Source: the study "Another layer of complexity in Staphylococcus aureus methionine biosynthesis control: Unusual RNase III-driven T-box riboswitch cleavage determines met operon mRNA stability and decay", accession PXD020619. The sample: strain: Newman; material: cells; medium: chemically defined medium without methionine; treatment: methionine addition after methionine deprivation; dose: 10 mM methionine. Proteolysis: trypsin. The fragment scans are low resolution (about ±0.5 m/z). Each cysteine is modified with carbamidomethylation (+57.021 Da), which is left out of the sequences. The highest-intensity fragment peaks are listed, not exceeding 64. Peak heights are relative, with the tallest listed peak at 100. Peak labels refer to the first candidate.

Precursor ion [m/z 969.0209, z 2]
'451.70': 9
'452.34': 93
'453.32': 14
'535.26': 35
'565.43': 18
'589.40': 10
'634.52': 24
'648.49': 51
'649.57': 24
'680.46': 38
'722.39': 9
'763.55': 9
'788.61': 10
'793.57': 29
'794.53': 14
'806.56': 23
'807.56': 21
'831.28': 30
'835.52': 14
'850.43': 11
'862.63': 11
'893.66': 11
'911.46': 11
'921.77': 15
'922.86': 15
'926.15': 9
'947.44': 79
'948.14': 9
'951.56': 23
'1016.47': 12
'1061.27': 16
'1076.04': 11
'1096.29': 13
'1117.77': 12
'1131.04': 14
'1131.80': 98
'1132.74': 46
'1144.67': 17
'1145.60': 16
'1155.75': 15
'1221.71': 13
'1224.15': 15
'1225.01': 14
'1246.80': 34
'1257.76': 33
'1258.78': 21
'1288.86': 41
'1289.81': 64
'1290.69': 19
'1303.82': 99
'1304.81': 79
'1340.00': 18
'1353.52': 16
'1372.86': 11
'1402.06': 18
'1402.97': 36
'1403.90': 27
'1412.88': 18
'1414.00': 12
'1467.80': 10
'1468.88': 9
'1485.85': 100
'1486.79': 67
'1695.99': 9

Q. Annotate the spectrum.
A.
y4 452.34
y5 +I 565.43
y6 +D 680.46
y7 +I 793.57
y8 +Q 921.77
y10 +PL 1131.80
y11 +D 1246.80
y12 +G 1303.82
y13 +V 1402.97
y15++ +EE 831.28
b4 535.26
b5 +V 634.52
b7 +GD 806.56
b9 +PL 1016.47
b10 +Q 1144.67
b11 +I 1257.76
b12 +D 1372.86
b13 +I 1485.85
b15 +PI 1695.99
b13-H2O 1467.80
y4 isotope 453.32
y7 isotope 794.53
y10 isotope 1132.74
b11 isotope 1258.78
y12 isotope 1304.81
y13 isotope 1403.90
b13-H2O isotope 1468.88
b13 isotope 1486.79

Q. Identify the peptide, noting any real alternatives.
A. YIEEVGDPLQIDIPISK[+8.0142], 99%

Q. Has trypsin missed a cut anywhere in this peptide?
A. Missed cleavages: none.